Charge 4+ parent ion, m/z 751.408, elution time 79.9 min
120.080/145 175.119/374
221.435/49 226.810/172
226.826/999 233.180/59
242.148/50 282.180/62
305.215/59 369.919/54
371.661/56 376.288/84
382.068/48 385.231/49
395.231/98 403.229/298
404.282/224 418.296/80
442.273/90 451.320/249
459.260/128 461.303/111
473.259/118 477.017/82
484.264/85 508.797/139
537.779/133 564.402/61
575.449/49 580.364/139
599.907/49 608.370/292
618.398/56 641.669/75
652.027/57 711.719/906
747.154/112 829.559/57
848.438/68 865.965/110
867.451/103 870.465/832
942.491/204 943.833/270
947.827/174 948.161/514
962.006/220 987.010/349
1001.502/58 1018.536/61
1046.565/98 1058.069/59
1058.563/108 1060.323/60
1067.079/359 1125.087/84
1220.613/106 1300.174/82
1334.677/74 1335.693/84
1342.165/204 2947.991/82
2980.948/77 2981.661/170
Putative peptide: (+304.21)-VGFFN(+0.98)PIASEK(+304.21)EEGTRLDLDR
Confidence: confident, 98%
Modifications: a TMTpro tag on the N-terminus, deamidation on N5 and a TMTpro tag on K11
Elemental formula: C121[13C]14H214N30[15N]4O42
Intensity explained: 44%
Cleavages seen: 10 of 20
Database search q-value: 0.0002
Measured neutral mass: 3001.603 Da
Order taken from the database: F4-N5, P6-I7, A8-E12, T15-D18, L19-D20
What each peak is:
120.080/145 [imm F] 175.119/374 [y1]
221.435/49 [unassigned] 226.810/172 [unassigned]
226.826/999 [unassigned] 233.180/59 [unassigned]
242.148/50 [unassigned] 282.180/62 [int. PIA]
305.215/59 [cleaved tag] 369.919/54 [unassigned]
371.661/56 [unassigned] 376.288/84 [a1]
382.068/48 [unassigned] 385.231/49 [unassigned]
395.231/98 [unassigned] 403.229/298 [y3]
404.282/224 [b1] 418.296/80 [unassigned]
442.273/90 [unassigned] 451.320/249 [unassigned]
459.260/128 [unassigned] 461.303/111 [b2]
473.259/118 [y8²⁺] 477.017/82 [unassigned]
484.264/85 [unassigned] 508.797/139 [unassigned]
537.779/133 [y9²⁺] 564.402/61 [unassigned]
575.449/49 [unassigned] 580.364/139 [unassigned]
599.907/49 [unassigned] 608.370/292 [b3]
618.398/56 [unassigned] 641.669/75 [y14³⁺]
652.027/57 [unassigned] 711.719/906 [y16³⁺]
747.154/112 [prec-NH3⁴⁺] 829.559/57 [unassigned]
848.438/68 [unassigned] 865.965/110 [unassigned]
867.451/103 [unassigned] 870.465/832 [b5]
942.491/204 [unassigned] 943.833/270 [unassigned]
947.827/174 [unassigned] 948.161/514 [unassigned]
962.006/220 [y14²⁺] 987.010/349 [unassigned]
1001.502/58 [unassigned] 1018.536/61 [unassigned]
1046.565/98 [unassigned] 1058.069/59 [b14²⁺]
1058.563/108 [y16-NH3²⁺] 1060.323/60 [unassigned]
1067.079/359 [y16²⁺] 1125.087/84 [unassigned]
1220.613/106 [unassigned] 1300.174/82 [y20²⁺]
1334.677/74 [unassigned] 1335.693/84 [unassigned]
1342.165/204 [unassigned] 2947.991/82 [unassigned]
2980.948/77 [unassigned] 2981.661/170 [unassigned]

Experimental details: Digest: trypsin. For these measurements the instrument was Orbitrap Fusion Lumos.